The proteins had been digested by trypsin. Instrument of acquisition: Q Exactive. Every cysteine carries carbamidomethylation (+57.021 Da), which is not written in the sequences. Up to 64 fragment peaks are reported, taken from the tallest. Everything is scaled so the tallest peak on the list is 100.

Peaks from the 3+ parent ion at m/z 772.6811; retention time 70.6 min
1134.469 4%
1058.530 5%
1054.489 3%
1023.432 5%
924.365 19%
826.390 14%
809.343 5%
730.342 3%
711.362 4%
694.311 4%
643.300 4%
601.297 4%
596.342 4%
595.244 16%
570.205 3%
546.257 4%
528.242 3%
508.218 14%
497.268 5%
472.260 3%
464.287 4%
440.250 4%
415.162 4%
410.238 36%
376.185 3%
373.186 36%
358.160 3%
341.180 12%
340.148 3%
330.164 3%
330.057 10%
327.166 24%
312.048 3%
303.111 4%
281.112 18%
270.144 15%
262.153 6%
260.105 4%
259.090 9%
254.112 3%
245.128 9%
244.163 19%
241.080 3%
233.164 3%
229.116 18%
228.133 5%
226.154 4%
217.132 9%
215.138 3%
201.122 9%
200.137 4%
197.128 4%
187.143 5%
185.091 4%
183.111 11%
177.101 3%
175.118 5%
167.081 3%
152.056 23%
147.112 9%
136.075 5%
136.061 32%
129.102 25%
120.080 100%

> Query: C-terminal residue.
K, that is, lysine.

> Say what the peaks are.
147.112 y1; 244.163 y2; 508.218 y4; 595.244 y5; 694.311 y6; 809.343 y7; 924.365 y8; 1023.432 y9; 229.116 b2; 376.185 b3; 129.102 y1-18; 226.154 y2-18; 410.238 y4-98; 497.268 y5-98; 596.342 y6-98; 711.362 y7-98; 826.390 y8-98; 1054.489 y10-98; 1134.469 y10-18; 546.257 b5-18; 643.300 b6-18; 201.122 a2; 167.081 internal SP-18; 185.091 internal SP; 200.137 internal QV-28; 217.132 internal PF-28; 228.133 internal QV; 241.080 internal EE-18; 245.128 internal PF; 259.090 internal EE; 340.148 internal VEE-18; 358.160 internal VEE; 373.186 internal PFQ; 601.297 internal PFQVE; 120.080 imm(F)

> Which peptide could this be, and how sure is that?
IDFSTPFQVEEVDDVSPS(+79.97)PK, 0.99

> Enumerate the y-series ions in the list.
y1, y2, y4, y5, y6, y7, y8 and y9.